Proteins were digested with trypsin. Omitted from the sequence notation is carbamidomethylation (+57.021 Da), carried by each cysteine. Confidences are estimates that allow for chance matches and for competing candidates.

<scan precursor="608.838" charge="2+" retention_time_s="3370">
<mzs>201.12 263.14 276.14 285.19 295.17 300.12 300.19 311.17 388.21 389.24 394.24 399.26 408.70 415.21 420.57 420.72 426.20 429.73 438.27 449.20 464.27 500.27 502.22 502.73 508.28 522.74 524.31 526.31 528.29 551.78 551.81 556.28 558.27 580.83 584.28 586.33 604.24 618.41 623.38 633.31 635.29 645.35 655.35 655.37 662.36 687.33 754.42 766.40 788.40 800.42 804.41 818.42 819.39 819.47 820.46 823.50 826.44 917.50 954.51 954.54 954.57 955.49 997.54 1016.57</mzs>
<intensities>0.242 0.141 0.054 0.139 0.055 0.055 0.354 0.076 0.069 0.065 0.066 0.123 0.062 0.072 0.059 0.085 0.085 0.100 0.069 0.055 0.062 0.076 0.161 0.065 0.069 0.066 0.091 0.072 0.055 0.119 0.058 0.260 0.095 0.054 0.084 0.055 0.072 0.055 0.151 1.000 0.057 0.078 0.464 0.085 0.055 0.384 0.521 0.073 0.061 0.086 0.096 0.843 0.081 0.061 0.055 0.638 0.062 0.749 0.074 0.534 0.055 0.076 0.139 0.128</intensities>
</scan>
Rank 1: SLVVGKPAAMML - 0.99
PTMs: none
Theoretical neutral mass: 1215.6719 Da
Share of listed intensity explained: 51%
Backbone bonds with an ion: 6 of 11
Termini: one end was not made by the enzyme
Stretches of unproven order: S1-L2, G5-K6, P7-A9, M11-L12
Peaks accounted for: y2 at 263.14, y6 at 633.31, y8 at 818.42, y9 at 917.50, y10 at 1016.57, b2 at 201.12, b3 at 300.19, b4 at 399.26, b9 at 823.50, b10 at 954.54, y10-NH3++ at 500.27, b5-H2O at 438.27, int. VGK at 285.19, int. PAAMM at 502.22